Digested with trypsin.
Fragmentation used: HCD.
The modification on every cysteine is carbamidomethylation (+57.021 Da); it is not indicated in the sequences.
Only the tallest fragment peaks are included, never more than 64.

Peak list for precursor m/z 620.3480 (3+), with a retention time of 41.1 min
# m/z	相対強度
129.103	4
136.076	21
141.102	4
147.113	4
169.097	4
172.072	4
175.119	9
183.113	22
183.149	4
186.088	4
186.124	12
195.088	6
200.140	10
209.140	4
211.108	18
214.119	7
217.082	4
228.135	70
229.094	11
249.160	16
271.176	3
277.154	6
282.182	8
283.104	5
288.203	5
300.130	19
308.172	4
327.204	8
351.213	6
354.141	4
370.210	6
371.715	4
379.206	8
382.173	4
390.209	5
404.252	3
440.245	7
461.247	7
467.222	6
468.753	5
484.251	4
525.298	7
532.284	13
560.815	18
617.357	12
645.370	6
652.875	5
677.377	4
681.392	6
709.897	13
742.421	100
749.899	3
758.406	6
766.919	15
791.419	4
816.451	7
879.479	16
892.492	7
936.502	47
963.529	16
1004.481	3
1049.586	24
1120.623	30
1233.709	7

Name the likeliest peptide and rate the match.
LNVNGGAIALGHPLAASGAR
Probability correct: 99%
Runners-up: none

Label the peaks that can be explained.
internal-NG (172.072) | y1 (175.119) | internal-GGA (186.088) | internal-NV-CO (186.124) | internal-GH (195.088) | a2 (200.140) | b2-NH3 (211.108) | internal-NV (214.119) | b2 (228.135) | internal-NGG (229.094) | internal-PLA (282.182) | internal-NGGA (300.130) | internal-LGH (308.172) | b3 (327.204) | y8^2 (371.715) | internal-ALGH (379.206) | y4 (390.209) | y9^2 (440.245) | y5 (461.247) | y10^2 (468.753) | y11^2 (525.298) | y6 (532.284) | y12^2 (560.815) | y13^2 (617.357) | y7 (645.370) | y14^2 (652.875) | y15^2 (681.392) | y16^2 (709.897) | y8 (742.421) | y17-NH3^2 (758.406) | y17^2 (766.919) | y18^2 (816.451) | y9 (879.479) | y10 (936.502) | b11-NH3 (963.529) | y11 (1049.586) | y12 (1120.623) | y13 (1233.709)

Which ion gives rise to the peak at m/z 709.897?
That's y16^2 at m/z 709.897, in other words the last 16 residues (GGAIALGHPLAASGAR), charge 2+.

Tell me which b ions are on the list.
b2 and b3.

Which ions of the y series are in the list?
y1, y4, y5, y6, y7, y8, y9, y10, y11, y12, y13, y14, y15, y16, y17 and y18.

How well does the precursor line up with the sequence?
Error +2.6 ppm vs. calculated m/z 620.3464.